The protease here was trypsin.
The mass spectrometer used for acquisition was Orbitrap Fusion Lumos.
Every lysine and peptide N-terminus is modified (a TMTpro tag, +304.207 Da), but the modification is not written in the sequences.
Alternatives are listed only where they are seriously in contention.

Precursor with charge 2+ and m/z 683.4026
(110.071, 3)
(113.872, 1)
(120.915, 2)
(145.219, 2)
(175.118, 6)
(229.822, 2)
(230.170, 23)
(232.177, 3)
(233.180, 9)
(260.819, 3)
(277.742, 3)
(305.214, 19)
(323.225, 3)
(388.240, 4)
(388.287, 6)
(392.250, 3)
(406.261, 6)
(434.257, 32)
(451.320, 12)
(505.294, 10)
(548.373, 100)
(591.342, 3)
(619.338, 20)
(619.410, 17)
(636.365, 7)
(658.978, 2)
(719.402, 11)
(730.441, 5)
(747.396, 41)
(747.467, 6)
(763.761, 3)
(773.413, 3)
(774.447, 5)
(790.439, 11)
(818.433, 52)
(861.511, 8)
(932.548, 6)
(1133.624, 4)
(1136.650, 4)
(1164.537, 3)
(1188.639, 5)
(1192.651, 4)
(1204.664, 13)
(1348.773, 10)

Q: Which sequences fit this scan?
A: EANQAPK (0.99)

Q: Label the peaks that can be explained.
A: whole tag = 305.21, a1 = 406.26, b1 = 434.26, y1 = 451.32, b2 = 505.29, y2 = 548.37, a3 = 591.34, b3 = 619.34, y3 = 619.41, a4 = 719.40, y4-NH3 = 730.44, b4 = 747.40, y4 = 747.47, a5 = 790.44, b5 = 818.43, y5 = 861.51, y6 = 932.55

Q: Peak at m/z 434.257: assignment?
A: Peak at m/z 434.257, assigned b1: the first residue (E), charge 1+.

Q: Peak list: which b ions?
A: b1, b2, b3, b4 and b5.